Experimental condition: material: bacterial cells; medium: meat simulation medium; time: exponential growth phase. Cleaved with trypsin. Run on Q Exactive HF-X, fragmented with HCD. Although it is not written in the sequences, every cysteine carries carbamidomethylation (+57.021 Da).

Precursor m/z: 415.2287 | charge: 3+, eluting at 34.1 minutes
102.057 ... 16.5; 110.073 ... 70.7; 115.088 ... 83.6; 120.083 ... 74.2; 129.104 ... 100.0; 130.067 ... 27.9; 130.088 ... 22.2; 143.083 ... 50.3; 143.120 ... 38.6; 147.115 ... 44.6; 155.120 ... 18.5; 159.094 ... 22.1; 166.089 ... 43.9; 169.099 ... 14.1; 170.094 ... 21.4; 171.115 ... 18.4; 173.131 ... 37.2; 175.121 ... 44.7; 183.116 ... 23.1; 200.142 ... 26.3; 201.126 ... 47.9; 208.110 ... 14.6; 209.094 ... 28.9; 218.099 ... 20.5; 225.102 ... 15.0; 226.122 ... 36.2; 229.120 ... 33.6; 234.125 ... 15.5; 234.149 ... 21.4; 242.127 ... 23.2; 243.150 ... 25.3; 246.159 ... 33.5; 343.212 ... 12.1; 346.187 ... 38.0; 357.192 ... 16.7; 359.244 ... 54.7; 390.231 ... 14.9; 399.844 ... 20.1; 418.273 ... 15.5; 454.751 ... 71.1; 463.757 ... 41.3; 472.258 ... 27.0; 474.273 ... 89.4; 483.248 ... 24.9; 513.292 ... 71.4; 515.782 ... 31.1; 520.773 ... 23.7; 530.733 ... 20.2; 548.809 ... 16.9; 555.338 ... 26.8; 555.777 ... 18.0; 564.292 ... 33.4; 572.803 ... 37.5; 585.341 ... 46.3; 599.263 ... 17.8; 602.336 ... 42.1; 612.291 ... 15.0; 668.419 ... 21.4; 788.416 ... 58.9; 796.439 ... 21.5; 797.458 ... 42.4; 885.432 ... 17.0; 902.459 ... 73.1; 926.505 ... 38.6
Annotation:
- y1, 175.121
- y2, 246.159
- y3, 359.244
- y4, 474.273
- y5, 602.336
- y6, 788.416
- y7, 902.459
- y8^2, 515.782
- y9^2, 572.803
- b7, 885.432
- y9-NH3^2, 564.292
- int NKN, 357.192
- imm W, 159.094
Leading candidate: VNKNWQDIAR
Probability: 0.99
Mods: none | Theoretical neutral mass: 1242.6469 Da | Intensity explained: 25% | Cleavages seen: 9 of 9 | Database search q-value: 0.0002 | From protein: Uncharacterized protein (CKN69_01015, A0A7Z8D1Q5) | Position in protein: 276-285 | Measured neutral mass: 1242.664 Da